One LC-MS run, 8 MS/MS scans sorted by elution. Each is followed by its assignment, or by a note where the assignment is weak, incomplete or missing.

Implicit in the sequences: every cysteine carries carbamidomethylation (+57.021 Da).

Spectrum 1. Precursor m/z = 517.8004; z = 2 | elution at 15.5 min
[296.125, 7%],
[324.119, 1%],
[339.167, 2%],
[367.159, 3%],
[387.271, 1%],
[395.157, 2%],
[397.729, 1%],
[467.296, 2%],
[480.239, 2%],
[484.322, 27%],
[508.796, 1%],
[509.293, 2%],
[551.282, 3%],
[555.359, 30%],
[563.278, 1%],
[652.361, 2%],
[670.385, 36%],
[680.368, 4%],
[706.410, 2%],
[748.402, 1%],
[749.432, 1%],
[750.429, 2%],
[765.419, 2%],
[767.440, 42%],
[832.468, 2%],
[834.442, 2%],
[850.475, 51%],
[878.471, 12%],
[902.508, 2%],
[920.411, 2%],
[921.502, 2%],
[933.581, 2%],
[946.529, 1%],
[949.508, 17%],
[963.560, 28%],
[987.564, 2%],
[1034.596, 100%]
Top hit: ALT[Dehydrated]PDAPVLR
Reliability: 90%
Mods: dehydration on T3 | Error: -5.6 ppm | Share of listed intensity explained: 85%
Fragment annotation: 296.125 -> internal T[Dehydrated]PD, 367.159 -> internal T[Dehydrated]PDA, 387.271 -> y3+, 467.296 -> y4-NH3+, 480.239 -> b5+, 484.322 -> y4+, 508.796 -> precursor-H2O++, 509.293 -> precursor-NH3++, 551.282 -> b6+, 555.359 -> y5+, 670.385 -> y6+, 749.432 -> y7-H2O+, 767.440 -> y7+, 832.468 -> y8-H2O+, 850.475 -> y8+, 946.529 -> y9-NH3+, 963.560 -> y9+, 1034.596 -> precursor+

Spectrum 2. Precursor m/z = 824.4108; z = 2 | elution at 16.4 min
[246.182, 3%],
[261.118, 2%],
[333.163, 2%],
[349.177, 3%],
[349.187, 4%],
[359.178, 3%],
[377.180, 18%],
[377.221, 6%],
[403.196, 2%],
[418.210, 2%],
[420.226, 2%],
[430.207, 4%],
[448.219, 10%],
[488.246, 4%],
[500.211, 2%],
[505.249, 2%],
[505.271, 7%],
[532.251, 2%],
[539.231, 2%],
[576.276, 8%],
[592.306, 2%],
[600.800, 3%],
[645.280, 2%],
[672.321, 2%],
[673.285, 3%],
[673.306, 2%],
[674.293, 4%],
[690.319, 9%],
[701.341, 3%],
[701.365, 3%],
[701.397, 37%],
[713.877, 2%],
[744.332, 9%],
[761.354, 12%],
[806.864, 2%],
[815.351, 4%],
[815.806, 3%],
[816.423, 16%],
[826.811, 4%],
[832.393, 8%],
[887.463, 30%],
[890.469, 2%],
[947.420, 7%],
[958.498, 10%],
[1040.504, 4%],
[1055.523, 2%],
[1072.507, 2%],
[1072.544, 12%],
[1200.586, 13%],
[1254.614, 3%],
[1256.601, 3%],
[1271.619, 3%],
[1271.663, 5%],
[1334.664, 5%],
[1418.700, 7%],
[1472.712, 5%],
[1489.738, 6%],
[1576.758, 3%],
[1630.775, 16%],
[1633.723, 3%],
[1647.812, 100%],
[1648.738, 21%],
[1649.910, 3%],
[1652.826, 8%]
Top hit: ASAFAQNAADPVQMVK
Reliability: 99%
Mods: none | Error: -1.0 ppm | Share of listed intensity explained: 74%
Fragment annotation: 246.182 -> y2+, 349.187 -> a4+, 377.180 -> b4+, 377.221 -> y3+, 418.210 -> internal AFAQ, 430.207 -> b5-H2O+, 448.219 -> b5+, 488.246 -> y4-NH3+, 505.271 -> y4+, 576.276 -> b6+, 600.800 -> y11++, 673.285 -> b7-NH3+, 690.319 -> b7+, 701.341 -> y13-NH3++, 701.397 -> y6+, 744.332 -> b8-NH3+, 761.354 -> b8+, 816.423 -> y7+, 832.393 -> b9+, 887.463 -> y8+, 947.420 -> b10+, 958.498 -> y9+, 1055.523 -> y10-NH3+, 1072.544 -> y10+, 1200.586 -> y11+, 1254.614 -> y12-NH3+, 1418.700 -> y13+, 1472.712 -> y14-NH3+, 1489.738 -> y14+, 1576.758 -> y15+, 1647.812 -> precursor+

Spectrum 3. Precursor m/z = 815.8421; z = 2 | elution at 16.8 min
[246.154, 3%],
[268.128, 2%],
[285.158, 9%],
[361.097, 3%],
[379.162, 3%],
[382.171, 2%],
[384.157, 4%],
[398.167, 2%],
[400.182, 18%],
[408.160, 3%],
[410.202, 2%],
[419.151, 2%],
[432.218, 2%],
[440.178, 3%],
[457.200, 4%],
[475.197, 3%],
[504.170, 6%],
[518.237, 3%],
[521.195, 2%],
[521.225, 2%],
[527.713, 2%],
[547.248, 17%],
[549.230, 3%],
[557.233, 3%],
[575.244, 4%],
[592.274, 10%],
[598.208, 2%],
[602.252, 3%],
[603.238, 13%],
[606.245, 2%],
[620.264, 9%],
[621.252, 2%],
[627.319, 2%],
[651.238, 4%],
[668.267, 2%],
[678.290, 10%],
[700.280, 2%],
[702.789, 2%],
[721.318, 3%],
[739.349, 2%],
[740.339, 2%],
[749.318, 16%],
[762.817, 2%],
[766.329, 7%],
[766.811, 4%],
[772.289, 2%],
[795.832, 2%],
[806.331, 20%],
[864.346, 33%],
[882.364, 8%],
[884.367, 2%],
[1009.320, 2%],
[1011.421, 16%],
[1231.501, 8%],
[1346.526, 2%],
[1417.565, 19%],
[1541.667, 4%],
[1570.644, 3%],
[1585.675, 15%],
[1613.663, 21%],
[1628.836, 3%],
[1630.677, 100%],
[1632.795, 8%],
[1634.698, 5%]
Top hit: VNAN[Deamidated]GYFDAMDADAR
Reliability: 99%
Mods: deamidation on N4 | Error: -2.0 ppm | Share of listed intensity explained: 65%
Fragment annotation: 246.154 -> y2+, 268.128 -> b3-NH3+, 285.158 -> b3+, 382.171 -> b4-H2O+, 400.182 -> b4+, 432.218 -> y4+, 440.178 -> b5-NH3+, 457.200 -> b5+, 547.248 -> y5+, 592.274 -> a6+, 602.252 -> b6-H2O+, 603.238 -> b6-NH3+, 620.264 -> b6+, 678.290 -> y6+, 700.280 -> y13-H2O++, 749.318 -> y7+, 864.346 -> y8+, 882.364 -> b8+, 1011.421 -> y9+, 1231.501 -> y11+, 1346.526 -> y12+, 1417.565 -> y13+, 1630.677 -> precursor+

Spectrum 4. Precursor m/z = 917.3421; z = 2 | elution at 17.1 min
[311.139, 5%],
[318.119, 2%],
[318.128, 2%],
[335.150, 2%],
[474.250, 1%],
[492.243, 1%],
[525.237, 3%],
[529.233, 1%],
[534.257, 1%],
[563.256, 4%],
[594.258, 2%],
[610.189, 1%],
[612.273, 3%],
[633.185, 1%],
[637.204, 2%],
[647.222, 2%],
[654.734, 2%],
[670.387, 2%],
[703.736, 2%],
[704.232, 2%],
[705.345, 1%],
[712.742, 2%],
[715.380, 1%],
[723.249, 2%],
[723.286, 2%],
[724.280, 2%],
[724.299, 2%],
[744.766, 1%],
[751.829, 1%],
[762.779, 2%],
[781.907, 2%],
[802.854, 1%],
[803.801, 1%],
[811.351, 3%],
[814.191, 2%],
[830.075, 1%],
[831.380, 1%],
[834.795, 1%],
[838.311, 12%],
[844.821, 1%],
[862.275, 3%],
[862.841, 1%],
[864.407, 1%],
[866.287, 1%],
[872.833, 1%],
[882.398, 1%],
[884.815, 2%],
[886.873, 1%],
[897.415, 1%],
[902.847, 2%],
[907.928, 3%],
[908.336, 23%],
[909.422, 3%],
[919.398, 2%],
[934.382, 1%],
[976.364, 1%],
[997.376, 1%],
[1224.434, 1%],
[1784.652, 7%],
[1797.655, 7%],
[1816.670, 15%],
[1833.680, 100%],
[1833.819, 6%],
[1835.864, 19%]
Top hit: FYVDSSCIDCDLCR + an aluminium ion in place of three protons (+23.958 Da) (site open)
Reliability: 75%
Runners-up: something unlisted (prob. 25%)
Fragment annotation: 311.139 -> b2+, 318.119 -> y2-NH3+, 335.150 -> y2+, 525.237 -> b4+, 563.256 -> y4+, 594.258 -> b5-H2O+, 612.273 -> b5+, 703.736 -> y11-H2O++, 704.232 -> y11-NH3++, 712.742 -> y11++, 723.286 -> y5+, 834.795 -> y13-H2O++, 862.275 -> y6+, 908.336 -> precursor-H2O++, 1833.680 -> precursor+

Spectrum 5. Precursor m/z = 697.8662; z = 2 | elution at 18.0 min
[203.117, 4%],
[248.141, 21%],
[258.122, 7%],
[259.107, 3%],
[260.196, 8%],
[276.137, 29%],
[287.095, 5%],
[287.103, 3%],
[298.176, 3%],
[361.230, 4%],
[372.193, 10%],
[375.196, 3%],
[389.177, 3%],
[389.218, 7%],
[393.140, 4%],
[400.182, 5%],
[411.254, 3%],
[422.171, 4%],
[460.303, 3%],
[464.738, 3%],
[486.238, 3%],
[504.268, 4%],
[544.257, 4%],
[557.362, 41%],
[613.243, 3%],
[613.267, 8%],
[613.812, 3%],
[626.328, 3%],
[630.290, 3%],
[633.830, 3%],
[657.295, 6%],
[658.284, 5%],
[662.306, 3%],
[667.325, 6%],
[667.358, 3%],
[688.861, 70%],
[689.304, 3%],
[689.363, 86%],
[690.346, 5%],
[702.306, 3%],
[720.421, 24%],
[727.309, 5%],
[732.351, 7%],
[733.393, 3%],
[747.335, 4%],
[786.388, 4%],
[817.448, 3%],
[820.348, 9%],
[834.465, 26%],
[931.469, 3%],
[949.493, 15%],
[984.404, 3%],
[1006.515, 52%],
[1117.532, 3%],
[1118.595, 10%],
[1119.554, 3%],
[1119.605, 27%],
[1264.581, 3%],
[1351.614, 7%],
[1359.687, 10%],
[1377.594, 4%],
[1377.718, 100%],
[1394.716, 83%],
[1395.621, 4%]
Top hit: QFIGN[Deamidated]NYPTVLK
Reliability: 98%
Mods: deamidation on N5 | Error: -4.5 ppm | Share of listed intensity explained: 70%
Fragment annotation: 248.141 -> a2+, 258.122 -> b2-H2O+, 259.107 -> b2-NH3+, 260.196 -> y2+, 276.137 -> b2+, 287.095 -> internal GN[Deamidated]N, 298.176 -> internal PTV, 361.230 -> a3+, 372.193 -> b3-NH3+, 389.218 -> b3+, 393.140 -> internal N[Deamidated]NY, 400.182 -> internal IGN[Deamidated]N, 460.303 -> y4+, 557.362 -> y5+, 633.830 -> y11++, 657.295 -> b6-H2O+, 658.284 -> b6-NH3+, 688.861 -> precursor-H2O++, 689.363 -> precursor-NH3++, 720.421 -> y6+, 817.448 -> y7-NH3+, 820.348 -> b7-H2O+, 834.465 -> y7+, 931.469 -> y8-H2O+, 949.493 -> y8+, 1006.515 -> y9+, 1117.532 -> b10-H2O+, 1119.605 -> y10+, 1394.716 -> precursor+

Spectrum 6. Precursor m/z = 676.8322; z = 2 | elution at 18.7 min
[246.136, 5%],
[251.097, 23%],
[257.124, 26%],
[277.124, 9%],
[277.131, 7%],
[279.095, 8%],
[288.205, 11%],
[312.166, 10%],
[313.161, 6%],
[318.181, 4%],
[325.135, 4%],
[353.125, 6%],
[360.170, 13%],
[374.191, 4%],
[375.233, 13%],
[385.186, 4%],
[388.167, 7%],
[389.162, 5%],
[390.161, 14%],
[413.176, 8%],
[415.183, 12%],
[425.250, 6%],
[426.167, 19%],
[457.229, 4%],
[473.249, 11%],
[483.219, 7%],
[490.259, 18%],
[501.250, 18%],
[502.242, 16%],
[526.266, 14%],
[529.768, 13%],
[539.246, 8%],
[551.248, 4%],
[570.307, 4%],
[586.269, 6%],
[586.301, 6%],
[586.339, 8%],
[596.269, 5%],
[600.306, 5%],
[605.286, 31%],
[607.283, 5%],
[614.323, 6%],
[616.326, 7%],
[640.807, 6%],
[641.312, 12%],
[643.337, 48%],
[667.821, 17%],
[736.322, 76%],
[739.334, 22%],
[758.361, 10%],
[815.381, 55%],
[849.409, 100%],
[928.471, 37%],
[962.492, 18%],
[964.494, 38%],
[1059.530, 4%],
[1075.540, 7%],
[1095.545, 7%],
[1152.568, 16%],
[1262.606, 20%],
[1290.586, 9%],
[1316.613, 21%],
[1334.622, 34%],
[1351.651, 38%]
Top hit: AQGMILMDDSLR as its M+3 isotope
Reliability: 99%
Mods: none | Share of listed intensity explained: 36%
Fragment annotation: 257.124 -> b3+, 288.205 -> y2+, 360.170 -> a4+, 375.233 -> y3+, 388.167 -> b4+, 473.249 -> a5+, 490.259 -> y4+, 501.250 -> b5+, 586.339 -> a6+, 605.286 -> y5+, 614.323 -> b6+, 736.322 -> y6+, 849.409 -> y7+, 962.492 -> y8+, 1075.540 -> y9-H2O+

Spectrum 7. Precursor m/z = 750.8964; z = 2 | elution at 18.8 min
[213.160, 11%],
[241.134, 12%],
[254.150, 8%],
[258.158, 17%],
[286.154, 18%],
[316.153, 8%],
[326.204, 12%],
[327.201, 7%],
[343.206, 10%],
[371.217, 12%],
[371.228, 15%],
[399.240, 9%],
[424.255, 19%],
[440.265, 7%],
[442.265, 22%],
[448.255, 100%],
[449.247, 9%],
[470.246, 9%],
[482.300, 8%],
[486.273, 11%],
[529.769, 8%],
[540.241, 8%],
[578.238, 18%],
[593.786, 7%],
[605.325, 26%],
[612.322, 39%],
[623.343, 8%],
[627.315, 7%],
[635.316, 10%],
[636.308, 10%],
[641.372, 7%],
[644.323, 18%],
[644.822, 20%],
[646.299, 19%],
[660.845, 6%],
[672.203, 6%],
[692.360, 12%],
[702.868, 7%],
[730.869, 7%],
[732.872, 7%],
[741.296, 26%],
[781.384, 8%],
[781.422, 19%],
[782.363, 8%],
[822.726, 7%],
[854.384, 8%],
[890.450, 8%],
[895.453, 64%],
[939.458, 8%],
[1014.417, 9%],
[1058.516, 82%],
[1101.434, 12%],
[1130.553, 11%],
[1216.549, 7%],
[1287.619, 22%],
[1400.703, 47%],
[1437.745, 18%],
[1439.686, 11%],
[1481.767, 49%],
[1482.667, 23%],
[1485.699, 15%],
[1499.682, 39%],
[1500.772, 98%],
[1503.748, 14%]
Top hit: VIGTAYNGLYPGFK as its M+1 isotope
Reliability: 99%
Mods: none | Share of listed intensity explained: 42%
Fragment annotation: 213.160 -> b2+, 371.228 -> b4+, 424.255 -> b5-H2O+, 442.265 -> b5+, 448.255 -> y4+, 529.769 -> y9++, 605.325 -> b6+, 635.316 -> y12-H2O++, 644.323 -> y12++, 644.822 -> y12++ M+1, 692.360 -> y13-NH3++, 781.422 -> y7+, 895.453 -> y8+, 1058.516 -> y9+, 1287.619 -> y12+, 1400.703 -> y13+

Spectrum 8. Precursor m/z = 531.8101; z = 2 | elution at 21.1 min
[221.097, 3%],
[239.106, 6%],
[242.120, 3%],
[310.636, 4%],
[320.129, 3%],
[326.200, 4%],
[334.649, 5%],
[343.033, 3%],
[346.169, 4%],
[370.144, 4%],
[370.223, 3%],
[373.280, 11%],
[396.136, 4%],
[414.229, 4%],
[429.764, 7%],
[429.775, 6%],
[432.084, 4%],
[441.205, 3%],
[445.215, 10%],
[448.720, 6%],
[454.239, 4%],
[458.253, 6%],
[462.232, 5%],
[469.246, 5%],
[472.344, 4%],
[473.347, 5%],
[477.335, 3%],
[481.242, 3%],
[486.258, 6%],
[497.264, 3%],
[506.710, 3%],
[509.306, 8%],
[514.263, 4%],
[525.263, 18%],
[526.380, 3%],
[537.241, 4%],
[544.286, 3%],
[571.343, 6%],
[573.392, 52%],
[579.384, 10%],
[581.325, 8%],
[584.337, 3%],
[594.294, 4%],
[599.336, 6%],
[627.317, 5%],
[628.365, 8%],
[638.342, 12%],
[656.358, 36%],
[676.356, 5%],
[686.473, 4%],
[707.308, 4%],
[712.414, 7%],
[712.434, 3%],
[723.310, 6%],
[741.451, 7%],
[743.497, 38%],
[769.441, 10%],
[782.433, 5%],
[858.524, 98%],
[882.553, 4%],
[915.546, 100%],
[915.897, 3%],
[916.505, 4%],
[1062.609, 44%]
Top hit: FGN[Deamidated]GLTVLIK
Reliability: 99%
Mods: deamidation on N3 | Error: -6.1 ppm | Share of listed intensity explained: 53%
Fragment annotation: 373.280 -> y3+, 429.764 -> y8++, 472.344 -> y4+, 573.392 -> y5+, 686.473 -> y6+, 743.497 -> y7+, 858.524 -> y8+, 915.546 -> y9+, 916.505 -> b9+, 1062.609 -> precursor+

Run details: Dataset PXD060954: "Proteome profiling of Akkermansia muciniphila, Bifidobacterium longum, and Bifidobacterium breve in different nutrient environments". The biological source of the sample is Akkermansia muciniphila ATCC BAA-835. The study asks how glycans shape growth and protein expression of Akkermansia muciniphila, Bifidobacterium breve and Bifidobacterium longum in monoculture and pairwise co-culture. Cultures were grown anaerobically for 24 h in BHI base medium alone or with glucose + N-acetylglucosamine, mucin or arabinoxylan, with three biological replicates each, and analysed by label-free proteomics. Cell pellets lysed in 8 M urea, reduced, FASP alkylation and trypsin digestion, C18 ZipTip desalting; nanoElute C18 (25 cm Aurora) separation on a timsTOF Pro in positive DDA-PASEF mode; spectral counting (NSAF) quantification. Recorded for this sample: strain: ATCC BAA-835; treatment: monoculture; medium: BHI base medium; material: cell pellet; time: 24 h. The proteins were cleaved with trypsin. Note that the instrument was timsTOF Pro.